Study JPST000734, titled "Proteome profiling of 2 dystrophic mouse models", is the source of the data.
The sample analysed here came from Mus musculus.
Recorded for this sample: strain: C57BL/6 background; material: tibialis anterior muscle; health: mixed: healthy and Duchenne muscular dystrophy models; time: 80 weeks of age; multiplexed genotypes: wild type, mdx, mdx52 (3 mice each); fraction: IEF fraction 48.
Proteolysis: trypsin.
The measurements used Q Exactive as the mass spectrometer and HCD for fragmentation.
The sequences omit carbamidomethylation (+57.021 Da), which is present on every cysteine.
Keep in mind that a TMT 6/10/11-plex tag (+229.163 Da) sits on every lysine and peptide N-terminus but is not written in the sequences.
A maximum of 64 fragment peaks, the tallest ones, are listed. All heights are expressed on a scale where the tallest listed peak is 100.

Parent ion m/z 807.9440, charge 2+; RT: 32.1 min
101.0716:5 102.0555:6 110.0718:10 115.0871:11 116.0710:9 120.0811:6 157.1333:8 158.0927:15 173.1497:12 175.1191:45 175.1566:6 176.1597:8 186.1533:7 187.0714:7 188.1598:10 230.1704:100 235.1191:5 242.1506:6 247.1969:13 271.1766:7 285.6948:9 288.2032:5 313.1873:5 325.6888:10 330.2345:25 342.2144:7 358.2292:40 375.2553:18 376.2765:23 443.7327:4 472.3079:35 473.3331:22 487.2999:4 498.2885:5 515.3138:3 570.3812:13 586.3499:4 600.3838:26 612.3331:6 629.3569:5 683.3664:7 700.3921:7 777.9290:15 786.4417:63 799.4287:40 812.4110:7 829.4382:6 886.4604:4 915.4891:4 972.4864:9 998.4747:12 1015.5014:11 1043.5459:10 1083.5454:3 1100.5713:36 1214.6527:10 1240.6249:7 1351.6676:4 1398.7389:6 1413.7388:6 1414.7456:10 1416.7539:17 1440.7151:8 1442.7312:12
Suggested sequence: QR[Deamidated]GGAEGELQALR
Conf.: 75%
Close rivals: Q[Deamidated]RGGAEGELQALR, 10%
Same sequence; the site is what is uncertain.
Species: Mus musculus
Matched peaks for the first candidate: imm. Q at 101.0716, imm. E at 102.0555, y(1)-NH3 at 158.0927, y(1) at 175.1191, internal EG at 187.0714, tag ion at 230.1704, internal LQ at 242.1506, y(2)-NH3 at 271.1766, y(2) at 288.2032, internal LQA at 313.1873, a(1) at 330.2345, y(3)-NH3 at 342.2144, b(1) at 358.2292, b(7)^2 at 443.7327, y(4) at 487.2999, b(2)-NH3 at 498.2885, b(2) at 515.3138, y(5) at 600.3838, b(4)-NH3 at 612.3331, b(4) at 629.3569, b(5)-NH3 at 683.3664, b(5) at 700.3921, y(7) at 786.4417, precursor-NH3^2 at 799.4287, b(6)-NH3 at 812.4110, b(6) at 829.4382, b(7) at 886.4604, y(8) at 915.4891, b(8)-NH3 at 998.4747, b(8) at 1015.5014, y(10) at 1043.5459, y(11)-NH3 at 1083.5454, y(11) at 1100.5713, y(12)-NH3 at 1240.6249